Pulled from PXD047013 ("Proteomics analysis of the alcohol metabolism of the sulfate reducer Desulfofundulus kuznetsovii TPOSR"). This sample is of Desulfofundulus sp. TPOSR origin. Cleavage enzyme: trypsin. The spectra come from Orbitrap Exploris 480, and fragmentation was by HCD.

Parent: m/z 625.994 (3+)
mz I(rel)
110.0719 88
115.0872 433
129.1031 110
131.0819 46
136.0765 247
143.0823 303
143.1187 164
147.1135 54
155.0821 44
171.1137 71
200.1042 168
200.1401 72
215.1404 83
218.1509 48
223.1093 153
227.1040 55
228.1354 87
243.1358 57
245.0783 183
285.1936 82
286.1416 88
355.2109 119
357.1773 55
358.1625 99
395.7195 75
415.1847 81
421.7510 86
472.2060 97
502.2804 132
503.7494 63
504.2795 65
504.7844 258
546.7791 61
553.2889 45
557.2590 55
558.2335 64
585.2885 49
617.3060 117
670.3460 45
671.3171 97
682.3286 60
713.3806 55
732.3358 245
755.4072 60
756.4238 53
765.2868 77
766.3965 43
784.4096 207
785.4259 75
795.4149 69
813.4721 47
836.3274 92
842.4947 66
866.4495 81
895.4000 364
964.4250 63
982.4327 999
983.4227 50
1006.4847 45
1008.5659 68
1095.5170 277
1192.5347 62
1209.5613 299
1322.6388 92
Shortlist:
1. KIDELGGAPEAIEFMQK [85%]
Chemical formula: C83H134N20O27S; Calculated monoisotopic mass: 1874.9448 Da; Share of listed intensity explained: 7%; Cleavages seen: 7 of 16; From protein: methylmalonyl-CoA mutase (SAMN02745219_00420, A0A1M6BJS7); Neutral mass: 1874.960 Da; Peptide ends: one end was not made by the enzyme; Order not fixed by the main ion series: K1-G7, P9-E10, F14-Q16
Matched peaks: 147.1135 y1; 553.2889 y4; 682.3286 y5; 795.4149 y6; 866.4495 y7; 546.7791 y9²⁺; 713.3806 b7; 129.1031 y1-H2O